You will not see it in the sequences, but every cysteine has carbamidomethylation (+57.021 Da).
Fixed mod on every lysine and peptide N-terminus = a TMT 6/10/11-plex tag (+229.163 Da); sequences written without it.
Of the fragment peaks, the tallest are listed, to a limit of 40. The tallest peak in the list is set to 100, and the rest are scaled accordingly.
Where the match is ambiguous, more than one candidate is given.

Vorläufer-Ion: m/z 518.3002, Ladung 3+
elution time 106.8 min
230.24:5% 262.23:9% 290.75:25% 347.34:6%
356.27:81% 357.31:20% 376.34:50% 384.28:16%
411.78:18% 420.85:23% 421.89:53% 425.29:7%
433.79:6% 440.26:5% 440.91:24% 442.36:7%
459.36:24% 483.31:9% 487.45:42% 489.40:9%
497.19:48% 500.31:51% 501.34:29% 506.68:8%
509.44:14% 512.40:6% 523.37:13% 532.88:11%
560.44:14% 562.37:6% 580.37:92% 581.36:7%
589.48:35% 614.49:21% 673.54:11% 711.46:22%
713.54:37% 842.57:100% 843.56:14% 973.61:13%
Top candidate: VLTAVEMGM(+15.99)K (secure)
Mods: oxidation on M9
Calculated monoisotopic mass: 1551.8770 Da
Bond coverage: 7 of 9
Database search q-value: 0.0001
From protein: Serine/threonine-protein kinase RIO2 (RIOK2, Q9BVS4)
Measured neutral mass: 1551.879 Da
Residues the ladder does not order: V1-L2, T3-A4
Fragment ions: y1 +K at 376.34; y2 +M(+15.99) at 523.37; y2^2 at 262.23; y3 +G at 580.37; y3^2 at 290.75; y4 +M at 711.46; y4^2 at 356.27; y5^2 +E at 420.85; b2 +VL at 442.36; b4 +TA at 614.49; b5 +V at 713.54; b6 +E at 842.57; b6^2 at 421.89; b7 +M at 973.61; b7^2 at 487.45; b9^2 +GM(+15.99) at 589.48; y3-H2O at 562.37; y5-H2O^2 at 411.78; parent-H2O^3 at 512.40; y3 iso1 at 581.36; b6 iso1 at 843.56

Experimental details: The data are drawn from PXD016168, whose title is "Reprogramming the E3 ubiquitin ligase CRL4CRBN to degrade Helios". Organism of origin: Homo sapiens. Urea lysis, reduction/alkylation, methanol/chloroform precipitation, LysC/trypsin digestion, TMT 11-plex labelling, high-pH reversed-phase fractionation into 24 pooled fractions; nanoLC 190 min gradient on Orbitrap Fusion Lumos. Sample details: run type: fraction series; strain: Jurkat; material: cells; health: T-cell acute lymphoblastic leukemia cell line; time: 4 hours; tmt channels: vehicle (DMSO) x3, ALV1 1 µM, ALV2 1 µM; fraction: 8. The protease used was trypsin. Data were collected with CID fragmentation on Orbitrap Fusion Lumos. Low-resolution MS/MS; allow 0.5 m/z on fragment masses.